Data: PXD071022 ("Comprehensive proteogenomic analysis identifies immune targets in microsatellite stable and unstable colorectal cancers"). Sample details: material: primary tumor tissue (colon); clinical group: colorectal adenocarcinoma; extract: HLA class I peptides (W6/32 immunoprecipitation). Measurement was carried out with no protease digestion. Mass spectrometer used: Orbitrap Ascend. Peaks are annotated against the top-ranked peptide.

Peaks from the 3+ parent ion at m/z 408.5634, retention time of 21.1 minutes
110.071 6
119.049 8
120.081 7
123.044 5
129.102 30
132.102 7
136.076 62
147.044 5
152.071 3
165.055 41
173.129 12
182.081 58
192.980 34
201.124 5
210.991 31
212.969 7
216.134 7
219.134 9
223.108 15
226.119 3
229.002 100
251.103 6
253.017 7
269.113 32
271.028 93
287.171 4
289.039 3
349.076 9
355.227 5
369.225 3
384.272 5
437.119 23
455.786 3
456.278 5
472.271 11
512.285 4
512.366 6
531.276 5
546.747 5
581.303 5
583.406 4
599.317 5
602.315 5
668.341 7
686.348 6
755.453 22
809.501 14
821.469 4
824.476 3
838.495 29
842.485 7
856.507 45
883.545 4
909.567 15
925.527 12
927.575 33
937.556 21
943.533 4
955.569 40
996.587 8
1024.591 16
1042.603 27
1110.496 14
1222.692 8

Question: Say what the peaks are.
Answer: 136.076 is immonium Y, 182.081 is y(1), 856.507 is b(8), 955.569 is b(9), 927.575 is a(9), 269.113 is y(2), 838.495 is b(8)-H2O, 1042.603 is b(10), 755.453 is b(7), 937.556 is b(9)-H2O, 1024.591 is b(10)-H2O, 512.366 is b(4), 251.103 is y(2)-H2O, 384.272 is b(3), 583.406 is b(5), 369.225 is b(7)-H2O²⁺

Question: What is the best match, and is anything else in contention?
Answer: RKVKAGDTVSY, probability 0.99

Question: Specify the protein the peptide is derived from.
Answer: DNA polymerase alpha catalytic subunit (POLA1, P09884), residues 1167 to 1177.

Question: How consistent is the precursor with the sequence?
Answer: Calculated m/z: 408.5629; error: +1.1 ppm.

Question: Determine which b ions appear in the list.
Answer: b3, b4, b5, b7, b8, b9 and b10.

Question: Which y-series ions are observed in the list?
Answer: y1 and y2.